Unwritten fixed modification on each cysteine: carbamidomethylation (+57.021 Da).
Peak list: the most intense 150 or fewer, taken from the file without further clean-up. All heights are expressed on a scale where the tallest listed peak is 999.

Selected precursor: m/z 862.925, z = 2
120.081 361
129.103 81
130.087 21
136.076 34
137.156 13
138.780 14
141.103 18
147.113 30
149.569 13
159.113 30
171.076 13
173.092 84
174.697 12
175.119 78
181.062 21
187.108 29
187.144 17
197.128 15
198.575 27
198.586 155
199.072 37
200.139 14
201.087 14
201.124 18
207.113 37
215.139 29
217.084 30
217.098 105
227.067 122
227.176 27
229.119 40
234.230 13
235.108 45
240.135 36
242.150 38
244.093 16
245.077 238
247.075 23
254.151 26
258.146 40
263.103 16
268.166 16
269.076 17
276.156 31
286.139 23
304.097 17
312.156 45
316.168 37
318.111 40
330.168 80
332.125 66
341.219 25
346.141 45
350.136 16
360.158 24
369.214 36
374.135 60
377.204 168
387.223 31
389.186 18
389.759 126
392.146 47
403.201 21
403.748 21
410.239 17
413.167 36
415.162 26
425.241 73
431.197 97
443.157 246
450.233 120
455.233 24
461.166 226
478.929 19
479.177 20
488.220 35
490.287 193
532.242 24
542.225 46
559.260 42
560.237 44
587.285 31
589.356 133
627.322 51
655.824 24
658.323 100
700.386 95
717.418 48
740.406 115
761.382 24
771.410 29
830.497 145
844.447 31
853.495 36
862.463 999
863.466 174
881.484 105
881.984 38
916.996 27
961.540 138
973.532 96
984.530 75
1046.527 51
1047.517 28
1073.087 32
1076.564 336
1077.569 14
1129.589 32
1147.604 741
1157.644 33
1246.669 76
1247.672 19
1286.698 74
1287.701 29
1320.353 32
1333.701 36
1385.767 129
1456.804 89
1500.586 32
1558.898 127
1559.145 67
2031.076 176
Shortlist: {"EDFSVADMLQVLTEK": "high, 99%"}
Mods: none | Formula: C75H121N17O27S | Share of listed intensity explained: 47% | Bond coverage: 13 of 14 | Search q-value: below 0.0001 | Stretches of unproven order: E1-D2
What each peak is: 120.081: Imm-F | 129.103: y1-H2O | 130.087: y1-NH3 | 147.113: y1 | 159.113: int(SV-CO) | 187.108: int(SV) | 187.144: int(LT-CO) | 197.128: int(LT-H2O) | 207.113: int(FS-CO) | 215.139: int(LT) | 217.084: a2 | 217.098: int(FS-H2O) | 227.067: b2-H2O | 235.108: int(FS) | 242.150: int(LQ) | 245.077: b2 | 247.075: int(DM) | 258.146: y2-H2O | 263.103: int(DF) | 276.156: y2 | 286.139: int(VAD) | 318.111: int(ADM) | 332.125: int(DFS-H2O) | 341.219: int(LQV) | 350.136: int(DFS) | 360.158: int(DML) | 374.135: b3-H2O | 377.204: y3 | 392.146: b3 | 431.197: int(ADML) | 461.166: b4-H2O | 479.177: b4 | 488.220: int(DMLQ) | 490.287: y4 | 560.237: b5-H2O | 589.356: y5 | 700.386: y6-NH3 | 717.418: y6 | 830.497: y7 | 961.540: y8 | 1076.564: y9 | 1077.569: y9+i | 1129.589: y10-H2O | 1147.604: y10 | 1246.669: y11 | 1247.672: y11+i | 1333.701: y12
Likely co-fragmented peptide: TALTVGVGTIMDSEEVMILATGHNK/3 at m/z 863.11, with 173.092: b2 | 387.223: b4 | 455.233: y4 | 627.322: y6 | 740.406: y7 | 853.495: y8 | 984.530: y9

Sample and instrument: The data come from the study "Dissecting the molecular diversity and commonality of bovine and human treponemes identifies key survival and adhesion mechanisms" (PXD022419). Experimental condition: organism: Treponema phagedenis; material: cell pellet. Digested with trypsin. MS/MS acquired on Q Exactive.